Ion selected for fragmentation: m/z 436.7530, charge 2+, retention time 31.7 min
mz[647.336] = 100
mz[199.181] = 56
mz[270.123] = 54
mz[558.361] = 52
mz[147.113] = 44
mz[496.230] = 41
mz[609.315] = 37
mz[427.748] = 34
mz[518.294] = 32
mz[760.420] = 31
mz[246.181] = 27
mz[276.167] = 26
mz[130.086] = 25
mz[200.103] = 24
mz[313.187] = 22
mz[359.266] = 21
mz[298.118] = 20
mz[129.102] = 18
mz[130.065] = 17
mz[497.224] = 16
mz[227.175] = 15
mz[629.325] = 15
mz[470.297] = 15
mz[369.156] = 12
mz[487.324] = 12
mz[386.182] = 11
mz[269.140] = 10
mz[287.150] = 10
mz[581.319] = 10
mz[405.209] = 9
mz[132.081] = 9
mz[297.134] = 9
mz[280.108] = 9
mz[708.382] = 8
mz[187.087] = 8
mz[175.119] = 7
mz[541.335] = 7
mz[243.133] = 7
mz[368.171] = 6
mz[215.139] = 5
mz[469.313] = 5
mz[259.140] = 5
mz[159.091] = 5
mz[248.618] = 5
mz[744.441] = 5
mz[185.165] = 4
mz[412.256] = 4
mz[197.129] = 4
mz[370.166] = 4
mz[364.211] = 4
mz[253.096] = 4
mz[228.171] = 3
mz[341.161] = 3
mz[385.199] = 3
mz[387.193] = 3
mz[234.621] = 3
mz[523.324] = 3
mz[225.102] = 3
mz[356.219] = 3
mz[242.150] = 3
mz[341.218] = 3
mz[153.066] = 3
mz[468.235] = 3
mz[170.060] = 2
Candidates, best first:
#1 QWAQLVK, 0.99
Monoisotopic mass: 871.4916 Da
Mass error: -0.2 ppm
Neutral mass: 871.491 Da
Order not fixed by the main ion series: none
Marked peaks: 147.113 -> y1 +K | 246.181 -> y2 +V | 359.266 -> y3 +L | 487.324 -> y4 +Q | 558.361 -> y5 +A | 744.441 -> y6 +W | 386.182 -> b3 +QWA | 129.102 -> y1-H2O | 130.086 -> y1-NH3 | 228.171 -> y2-H2O | 469.313 -> y4-H2O | 470.297 -> y4-NH3 | 541.335 -> y5-NH3 | 364.211 -> y6-NH3++ | 297.134 -> b2-H2O | 298.118 -> b2-NH3 | 368.171 -> b3-H2O | 369.156 -> b3-NH3 | 496.230 -> b4-H2O | 609.315 -> b5-H2O | 708.382 -> b6-H2O | 287.150 -> a2 | 427.748 -> prec-H2O++ | 200.103 -> int. AQ | 242.150 -> int. QL | 313.187 -> int. AQL | 341.218 -> int. QLV | 412.256 -> int. AQLV | 159.091 -> W immonium

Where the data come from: Conditions of this sample: run type: standard. The fragments were produced by HCD. These are synthetic peptides, not a digest.